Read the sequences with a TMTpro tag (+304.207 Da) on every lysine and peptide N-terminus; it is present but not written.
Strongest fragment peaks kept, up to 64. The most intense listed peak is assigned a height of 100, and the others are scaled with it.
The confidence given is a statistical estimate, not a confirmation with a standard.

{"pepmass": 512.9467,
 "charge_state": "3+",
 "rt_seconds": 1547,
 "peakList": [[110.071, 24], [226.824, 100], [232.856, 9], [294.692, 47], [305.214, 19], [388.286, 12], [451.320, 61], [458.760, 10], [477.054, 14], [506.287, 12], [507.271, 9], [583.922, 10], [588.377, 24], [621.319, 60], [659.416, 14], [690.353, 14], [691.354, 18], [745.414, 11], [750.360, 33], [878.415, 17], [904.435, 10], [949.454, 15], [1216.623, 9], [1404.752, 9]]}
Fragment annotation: y1 +K 451.320, y2 +H 588.377, y2²⁺ 294.692, y3 +A 659.416, y5²⁺ +EQ 458.760, b3 +GGS 506.287, b4 +D 621.319, b5 +E 750.360, b6 +Q 878.415, b7 +A 949.454, p-NH3³⁺ 507.271, H immonium 110.071, whole tag 305.214
Match: GGSDEQAHK, almost certain
Modifications: only the fixed ones
Precursor error: -0.4 ppm
Explained intensity: 61%
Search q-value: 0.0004
Neutral mass: 1535.818 Da

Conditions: enzyme=trypsin. Mass spectrometer: Orbitrap Fusion Lumos.